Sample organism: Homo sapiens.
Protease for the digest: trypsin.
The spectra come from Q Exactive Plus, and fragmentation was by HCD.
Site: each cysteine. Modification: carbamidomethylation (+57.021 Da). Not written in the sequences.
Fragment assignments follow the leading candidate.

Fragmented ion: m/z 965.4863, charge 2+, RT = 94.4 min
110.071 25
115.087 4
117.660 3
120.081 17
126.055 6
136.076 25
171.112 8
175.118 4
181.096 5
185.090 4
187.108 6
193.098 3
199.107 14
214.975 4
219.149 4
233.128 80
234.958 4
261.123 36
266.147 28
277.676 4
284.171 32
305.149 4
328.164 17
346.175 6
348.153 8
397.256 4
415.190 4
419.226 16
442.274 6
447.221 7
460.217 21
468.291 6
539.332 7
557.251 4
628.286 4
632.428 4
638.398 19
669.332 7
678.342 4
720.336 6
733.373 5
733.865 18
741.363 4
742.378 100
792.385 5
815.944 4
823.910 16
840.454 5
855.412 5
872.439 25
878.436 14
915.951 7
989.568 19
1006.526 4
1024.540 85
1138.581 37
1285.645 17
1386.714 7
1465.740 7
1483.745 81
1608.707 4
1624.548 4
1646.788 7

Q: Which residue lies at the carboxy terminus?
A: Residue: lysine (K).

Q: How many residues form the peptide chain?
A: 18 residues long.

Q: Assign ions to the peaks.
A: 284.17 is y2; 397.26 is y3; 468.29 is y4; 539.33 is y5; 638.40 is y6; 840.45 is y8; 1024.54 is y10; 1138.58 is y11; 1285.65 is y12; 1386.71 is y13; 1483.75 is y14; 742.38 is y14²⁺; 823.91 is y15²⁺; 872.44 is y16²⁺; 915.95 is y17²⁺; 187.11 is b2; 447.22 is b4; 792.39 is b7; 1646.79 is b16; 1006.53 is y10-H2O; 1465.74 is y14-H2O; 733.37 is y14-H2O²⁺; 733.87 is y14-NH3²⁺; 266.15 is b3-H2O; 419.23 is a4; 171.11 is VA internal; 181.10 is PT-H2O internal; 185.09 is SP internal; 199.11 is PT internal; 233.13 is PY-CO internal; 261.12 is PY internal; 328.16 is PTF-H2O internal; 346.18 is PTF internal; 348.15 is SPY internal; 460.22 is PTFN internal; 557.25 is PSSDVA internal; 720.34 is PYPTFN internal; 110.07 is imm. H; 120.08 is imm. F; 136.08 is imm. Y

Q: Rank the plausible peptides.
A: VSPYPTFNPSSDVAALHK
Conf.: firm, 99%

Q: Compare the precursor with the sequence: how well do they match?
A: We calculate m/z 965.4889, so the error is -2.7 ppm.

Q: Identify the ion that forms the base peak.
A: The m/z 742.378 peak is y14²⁺, meaning the last 14 residues (PTFNPSSDVAALHK), charge 2+.

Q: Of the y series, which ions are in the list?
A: y2, y3, y4, y5, y6, y8, y10, y11, y12, y13, y14, y15, y16 and y17.

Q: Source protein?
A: Annexin A1 (ANXA1, P04083), residues 36 to 53.